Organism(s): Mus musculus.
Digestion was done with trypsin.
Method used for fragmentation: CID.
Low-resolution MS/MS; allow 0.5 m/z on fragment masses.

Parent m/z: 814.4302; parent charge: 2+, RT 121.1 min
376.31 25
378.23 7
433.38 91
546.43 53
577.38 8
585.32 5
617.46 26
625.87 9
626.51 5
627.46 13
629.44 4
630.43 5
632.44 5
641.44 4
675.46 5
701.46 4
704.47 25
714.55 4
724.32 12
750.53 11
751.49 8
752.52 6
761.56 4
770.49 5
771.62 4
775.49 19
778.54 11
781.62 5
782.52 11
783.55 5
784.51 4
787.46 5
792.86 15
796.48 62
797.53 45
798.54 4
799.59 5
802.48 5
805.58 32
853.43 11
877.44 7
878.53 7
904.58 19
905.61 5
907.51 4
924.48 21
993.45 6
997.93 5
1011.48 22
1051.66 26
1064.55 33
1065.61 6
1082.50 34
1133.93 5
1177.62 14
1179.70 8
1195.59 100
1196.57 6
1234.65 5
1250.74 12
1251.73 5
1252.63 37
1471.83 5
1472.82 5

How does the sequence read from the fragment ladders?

Precursor m/z 814.4302 at 2+ works out to 1626.846 Da neutral mass.

y-ion series, C-terminus onward, starting at 19.018 (water plus a proton):
y1 376.31: +357.29 = K(+229.16)
y2 433.38: +57.07 = G
y3 546.43: +113.05 = L/I
y4 617.46: +71.03 = A
y5 704.47: +87.01 = S
y6 775.49: +71.02 = A
y7 904.58: +129.09 = E
y8 1051.66: +147.08 = F
y9 1179.70: +128.04 = Q
y10 1250.74: +71.04 = A
The last y ion falls 377.11 short of MH+, which corresponds to a gap, left open

b ladder as read from the N-terminus, with a proton (1.007) as the base:
b 378.23: +377.22 = a gap, left open
b 577.38: +199.15 = perhaps A + Q (order unknown)
b 724.32: +146.94 = F
b 853.43: +129.11 = E
b 924.48: +71.05 = A
b 1011.48: +87.00 = S
b 1082.50: +71.02 = A
b 1195.59: +113.09 = L/I
b 1252.63: +57.04 = G
From the last b ion up to MH+ less water: 357.21 = K(+229.16)

These steps get as far as [377.22]AQFEASALGK(tmt), leaving the gaps open. I and L are not distinguished.

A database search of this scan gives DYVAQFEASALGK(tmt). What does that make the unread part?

- DYV: calculated 377.159, observed 377.22
The peptide's calculated mass is 1626.846 Da.

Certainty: firm
Fragment ions: 376.31 [y1], 378.23 [b3], 433.38 [y2], 546.43 [y3], 577.38 [b5], 617.46 [y4], 625.87 [y10^2+], 675.46 [y11^2+], 704.47 [y5], 724.32 [b6], 775.49 [y6], 805.58 [prec-H2O^2+], 853.43 [b7], 904.58 [y7], 905.61 [y7 isotope], 907.51 [b8-NH3], 924.48 [b8], 993.45 [b9-H2O], 1011.48 [b9], 1051.66 [y8], 1064.55 [b10-H2O], 1082.50 [b10], 1177.62 [b11-H2O], 1179.70 [y9], 1195.59 [b11], 1196.57 [b11 isotope], 1234.65 [b12-H2O], 1250.74 [y10], 1251.73 [y10 isotope], 1252.63 [b12]